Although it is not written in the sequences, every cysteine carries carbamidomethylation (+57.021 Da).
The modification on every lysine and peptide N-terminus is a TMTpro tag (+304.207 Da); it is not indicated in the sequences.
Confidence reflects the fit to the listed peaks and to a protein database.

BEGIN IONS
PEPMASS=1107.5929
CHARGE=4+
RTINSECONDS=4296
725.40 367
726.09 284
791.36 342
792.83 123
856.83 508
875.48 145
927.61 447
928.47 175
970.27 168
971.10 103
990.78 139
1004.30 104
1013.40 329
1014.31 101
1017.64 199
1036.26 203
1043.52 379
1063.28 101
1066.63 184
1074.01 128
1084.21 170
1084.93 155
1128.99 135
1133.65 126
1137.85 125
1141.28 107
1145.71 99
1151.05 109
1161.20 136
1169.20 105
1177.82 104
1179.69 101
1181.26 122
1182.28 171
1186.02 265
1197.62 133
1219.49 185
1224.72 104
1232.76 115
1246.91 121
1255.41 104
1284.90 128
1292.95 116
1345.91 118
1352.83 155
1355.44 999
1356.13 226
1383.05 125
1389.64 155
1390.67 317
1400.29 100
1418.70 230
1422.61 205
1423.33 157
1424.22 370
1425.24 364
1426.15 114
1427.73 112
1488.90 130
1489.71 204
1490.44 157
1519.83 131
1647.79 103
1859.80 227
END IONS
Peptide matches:
* EGLNSVIKPTQYKPVPDEEPNSTDVEETLER picked at isotope +1, probability 35%
Peak assignments: 875.48 y7 | 1389.64 y12 | 1647.79 y14 | 1859.80 y16 | 1489.71 y23^2 | 1017.64 b7 | 725.40 b8^2 | 856.83 b15^3 | 1519.83 b19^2 | 1013.40 b19^3 | 927.61 b17^3 or y21^3 | 970.27 b12^2 or b18^3 | 1390.67 y21^2 or b17^2

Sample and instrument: The sample material stems from Homo sapiens. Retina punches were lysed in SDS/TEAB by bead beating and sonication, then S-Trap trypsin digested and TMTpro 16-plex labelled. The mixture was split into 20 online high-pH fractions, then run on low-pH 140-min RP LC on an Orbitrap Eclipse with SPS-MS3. The sample: material: retina (macular punch inferior to fovea); mixed in multiplex: post-mortem interval 12 h and 18 h, 7 donors; fraction: high pH fraction 28% acetonitrile. Proteins were cut into peptides with trypsin. Peptides were fragmented with CID and the spectra were recorded on Orbitrap Eclipse. Fragment tolerance: 0.5 m/z.